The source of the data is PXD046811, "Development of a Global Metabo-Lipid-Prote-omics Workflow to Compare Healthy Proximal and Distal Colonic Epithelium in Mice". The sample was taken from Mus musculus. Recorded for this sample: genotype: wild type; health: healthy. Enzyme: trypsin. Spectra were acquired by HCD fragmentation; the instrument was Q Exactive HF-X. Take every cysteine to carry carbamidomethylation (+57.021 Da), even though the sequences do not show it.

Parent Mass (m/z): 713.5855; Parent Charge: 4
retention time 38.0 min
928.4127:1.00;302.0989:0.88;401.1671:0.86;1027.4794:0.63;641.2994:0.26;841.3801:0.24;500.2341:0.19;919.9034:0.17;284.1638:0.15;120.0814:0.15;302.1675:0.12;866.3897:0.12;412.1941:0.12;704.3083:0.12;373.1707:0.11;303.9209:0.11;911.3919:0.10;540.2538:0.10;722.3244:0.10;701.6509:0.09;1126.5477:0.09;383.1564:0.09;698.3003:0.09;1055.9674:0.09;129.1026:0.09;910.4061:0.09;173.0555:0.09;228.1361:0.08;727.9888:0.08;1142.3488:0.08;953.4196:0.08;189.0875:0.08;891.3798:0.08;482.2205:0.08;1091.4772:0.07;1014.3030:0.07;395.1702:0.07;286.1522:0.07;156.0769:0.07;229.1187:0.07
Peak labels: 129.1026 is y1-H2O; 189.0875 is b2; 284.1638 is b3-H2O; 302.1675 is b3; 910.4061 is y17-H2O^2+
Best match: TSIVQAAAGGGTGGGSNNGKTPVCHQCHK [60%]